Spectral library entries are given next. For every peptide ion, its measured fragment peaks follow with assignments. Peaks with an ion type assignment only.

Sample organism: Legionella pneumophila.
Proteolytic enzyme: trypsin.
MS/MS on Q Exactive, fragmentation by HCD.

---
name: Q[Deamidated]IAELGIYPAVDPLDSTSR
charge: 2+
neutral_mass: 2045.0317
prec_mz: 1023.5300
mz: [136.076, 201.087, 215.139, 243.134, 296.160, 300.156, 314.171, 371.193, 383.192, 413.239, 425.203, 443.214, 450.231, 538.287, 585.325, 595.309, 613.319, 698.410, 726.403, 775.395, 890.422, 1060.528, 1157.581, 1320.644, 1433.728, 1490.749]
height: [53, 135, 53, 85, 95, 59, 177, 78, 44, 59, 86, 152, 161, 45, 51, 141, 227, 43, 97, 634, 111, 48, 999, 433, 68, 249]
annotation: ["immonium Y", "int(AE)", "a2", "b2", "b3-H2O", "int(ELG)", "b3", "int(AELG)", "int(PAVD)", "int(ELGI)", "b4-H2O", "b4", "y4", "b5-H2O", "a6", "b6-H2O", "b6", "a7", "b7", "y7", "y8", "y10", "y11", "y12", "y13", "y14"]
Reliability: 99%